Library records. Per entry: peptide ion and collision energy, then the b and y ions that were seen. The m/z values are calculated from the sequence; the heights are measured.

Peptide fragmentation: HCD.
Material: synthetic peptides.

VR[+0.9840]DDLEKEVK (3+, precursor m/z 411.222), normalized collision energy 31
147.11 72 y1
246.18 84 y2
252.16 1 y4++
257.16 8 b2
373.23 31 y6++
375.22 22 y3
430.74 44 y7++
487.21 6 b4
488.25 100 y8++
503.32 52 y4
566.80 3 y9++
632.36 58 y5
745.45 27 y6
860.47 27 y7
975.50 23 y8
986.48 2 b8

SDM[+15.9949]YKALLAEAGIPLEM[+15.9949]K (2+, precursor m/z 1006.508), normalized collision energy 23
294.15 11 y2
350.10 7 b3
423.19 4 y3
513.16 5 b4
633.33 100 y5
633.81 3 b12++
641.26 6 b5
712.30 11 b6
746.41 5 y6
750.43 4 y14++
803.43 11 y7
825.38 21 b7
831.96 3 y15++
874.47 19 y8
905.48 23 y16++
933.45 6 b17++
938.47 25 b8
962.99 2 y17++
1003.51 17 y9
1009.50 14 b9
1074.55 36 y10
1138.54 11 b10
1187.63 20 y11
1209.58 10 b11
1266.60 8 b12
1300.72 11 y12
1371.76 18 y13
1379.69 65 b13
1499.85 3 y14
1589.82 4 b15
1718.87 8 b16

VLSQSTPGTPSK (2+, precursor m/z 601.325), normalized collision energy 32
147.11 5 y1
213.16 61 b2
234.14 5 y2
293.66 4 y6++
300.19 10 b3
331.20 58 y3
428.25 3 b4
432.25 6 y4
451.73 3 y9++
489.27 4 y5
495.25 3 y10++
515.28 1 b5
551.79 2 y11++
586.32 100 y6
687.37 25 y7
774.40 64 y8
902.46 14 y9
989.49 93 y10
1102.57 7 y11

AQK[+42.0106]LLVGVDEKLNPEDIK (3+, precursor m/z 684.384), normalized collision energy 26
147.11 5 y1
200.10 22 b2
260.20 19 y2
370.21 35 b3
375.22 1 y3
483.29 8 b4
543.30 7 y9++
596.38 6 b5
600.81 4 y10++
601.32 11 y5
650.34 2 y11++
678.85 40 y12++
695.45 5 b6
715.36 6 y6
728.39 35 y13++
752.47 1 b7
784.93 55 y14++
828.45 8 y7
841.47 72 y15++
896.48 4 b16++
926.52 100 y16++
956.54 2 y8
1085.58 2 y9
1200.61 6 y10
1356.70 6 y12
1455.77 3 y13
1568.85 1 y14

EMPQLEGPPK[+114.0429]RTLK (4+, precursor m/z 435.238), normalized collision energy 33
147.11 22 y1
260.20 6 y2
261.09 8 b2
318.53 8 y7+++
337.54 2 y8+++
358.14 1 b3
361.24 3 y3
380.25 2 y5++
428.77 46 y6++
477.30 64 y7++
486.20 9 b4
493.29 26 y12+++
505.81 100 y8++
517.35 7 y4
531.28 1 b13+++
570.33 34 y9++
599.29 6 b5
626.87 33 y10++
690.90 12 y11++
759.48 7 y5
856.54 51 y6
953.59 6 y7
1010.61 7 y8
1139.65 4 y9

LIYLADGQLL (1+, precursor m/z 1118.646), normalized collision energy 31
227.18 52 b2
245.19 4 y2
390.24 100 b3
503.32 24 b4
574.36 16 b5
689.39 12 b6
746.41 6 b7
874.47 18 b8
987.55 6 b9

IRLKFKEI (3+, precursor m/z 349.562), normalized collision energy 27
132.10 20 y1
256.19 3 b4++
270.19 36 b2
329.72 8 b5++
383.28 11 b3
389.24 13 y3
393.77 45 b6++
458.29 24 b7++
467.30 100 y7++
511.37 31 b4
536.31 11 y4
658.44 18 b5
664.40 5 y5
786.53 4 b6